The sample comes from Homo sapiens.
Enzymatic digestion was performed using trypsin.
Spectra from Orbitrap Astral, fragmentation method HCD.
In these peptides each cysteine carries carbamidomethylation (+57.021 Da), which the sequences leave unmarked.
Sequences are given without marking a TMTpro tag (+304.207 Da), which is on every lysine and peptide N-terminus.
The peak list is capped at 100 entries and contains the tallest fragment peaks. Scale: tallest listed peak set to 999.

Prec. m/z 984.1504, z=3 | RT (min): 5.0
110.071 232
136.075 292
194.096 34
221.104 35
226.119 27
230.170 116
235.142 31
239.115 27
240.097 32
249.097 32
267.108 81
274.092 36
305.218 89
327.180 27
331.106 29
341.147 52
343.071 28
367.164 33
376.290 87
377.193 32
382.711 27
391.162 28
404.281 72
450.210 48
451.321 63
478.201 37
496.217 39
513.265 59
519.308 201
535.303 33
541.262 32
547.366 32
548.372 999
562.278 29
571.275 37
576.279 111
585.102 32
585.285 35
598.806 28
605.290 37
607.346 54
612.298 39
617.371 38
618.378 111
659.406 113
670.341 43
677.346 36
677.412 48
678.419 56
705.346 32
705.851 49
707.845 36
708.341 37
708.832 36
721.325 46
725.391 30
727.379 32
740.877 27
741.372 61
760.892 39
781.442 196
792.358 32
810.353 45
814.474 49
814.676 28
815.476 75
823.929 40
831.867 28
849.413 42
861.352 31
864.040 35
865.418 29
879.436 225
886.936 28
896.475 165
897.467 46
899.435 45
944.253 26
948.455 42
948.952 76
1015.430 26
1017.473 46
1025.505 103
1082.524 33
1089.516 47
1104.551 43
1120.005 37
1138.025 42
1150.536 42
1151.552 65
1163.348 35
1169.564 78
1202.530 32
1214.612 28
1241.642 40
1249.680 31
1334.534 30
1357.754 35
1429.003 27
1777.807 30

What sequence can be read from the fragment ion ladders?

Converting the precursor at m/z 984.1504 (3+) to neutral mass gives 2949.429 Da.

Series: y; read from: C-terminus; start: water plus a proton (19.018):
y1 451.321: +432.303 = K(+304.21)
y2 548.372: +97.051 = P
y3 677.412: +129.040 = E
y4 814.474: +137.062 = H
y? 1357.754: +543.280 = a stretch that the mass alone does not identify
What remains between the final y ion and the whole peptide (MH+)? 1592.68 = a stretch that the mass alone does not identify

b series | from N-terminus | start H+ (1.007):
b1 404.281: +403.274 = V with the terminal +304.21
b2 519.308: +115.027 = D
b3 618.378: +99.070 = V
b4 781.442: +163.064 = Y
b5 896.475: +115.033 = D
b6 1025.505: +129.030 = E
b7 1082.524: +57.019 = G
b8 1169.564: +87.040 = S

b 1169.564 plus y 1357.754 differs from the neutral mass plus two protons by 424.13 = a stretch that the mass alone does not identify

Together the steps give VDVYDEGS<424.13><543.280>HEPK, with each open stretch written as its mass.

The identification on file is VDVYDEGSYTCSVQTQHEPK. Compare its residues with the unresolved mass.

424.13 Da is YTC(+57.02), whose residues add up to 424.142.
543.280 Da is SVQTQ, whose residues add up to 543.265.
Calculated mass 2949.431 Da; observed 2949.429 Da.

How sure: 0.99
Peak assignments:
451.321 → y1
548.372 → y2
677.412 → y3
814.474 → y4
1357.754 → y9
404.281 → b1
519.308 → b2
618.378 → b3
781.442 → b4
896.475 → b5
1025.505 → b6
1082.524 → b7
1169.564 → b8
659.406 → y3-H2O
1151.552 → b8-H2O
376.290 → a1
239.115 → int(HE-CO)
249.097 → int(HE-H2O)
267.108 → int(HE)
496.217 → int(TQHE)
110.071 → imm(H)
136.075 → imm(Y)